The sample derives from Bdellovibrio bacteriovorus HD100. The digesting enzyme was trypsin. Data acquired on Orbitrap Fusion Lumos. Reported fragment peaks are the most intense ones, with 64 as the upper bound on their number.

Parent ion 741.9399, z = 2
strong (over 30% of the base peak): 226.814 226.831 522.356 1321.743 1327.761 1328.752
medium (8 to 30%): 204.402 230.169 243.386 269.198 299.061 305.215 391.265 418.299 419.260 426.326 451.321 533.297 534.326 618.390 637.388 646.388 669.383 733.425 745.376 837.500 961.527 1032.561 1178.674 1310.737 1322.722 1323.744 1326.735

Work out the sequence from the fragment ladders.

Neutral precursor mass: 1481.865 Da, from m/z 741.9399 at charge 2+.

y ladder from the C-terminus, baseline water + proton = 19.018:
y1 451.321: +432.303 = K(+304.21)
y2 522.356: +71.035 = A
y3 637.388: +115.032 = D
y5 837.500: +200.112 = perhaps L/I + S, or T + V (order unknown)
How far from the last y ion to MH+? 645.37 = a gap, not read here

From a start of one proton (1.007), the b ions read from the N-terminal end:
b1 419.260: +418.253 = N with the terminal +304.21
b2 533.297: +114.037 = N
b3 646.388: +113.091 = L/I
b4 733.425: +87.037 = S
b6 961.527: +228.102 = perhaps D + L/I, or E + V, or M + P, or N + N (order unknown)
b7 1032.561: +71.034 = A
The whole peptide (MH+ - H2O) lies 432.30 above the last b ion, matching K(+304.21)

b 733.425 plus y 637.388 differs from the neutral mass plus two protons by 113.07 = L/I

The peptide matched here is (tmtpro)-NNLSLDAK(tmtpro); its mass is calculated as 1481.870 Da. The masses do not tell L from I, so that choice is not read from the ladders.

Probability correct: 99%
Interpreted peaks: 451.32 [y1]; 522.36 [y2]; 637.39 [y3]; 837.50 [y5]; 419.26 [b1]; 533.30 [b2]; 646.39 [b3]; 733.43 [b4]; 961.53 [b6]; 1032.56 [b7]; 391.27 [a1]; 618.39 [a3]; 305.22 [intact tag]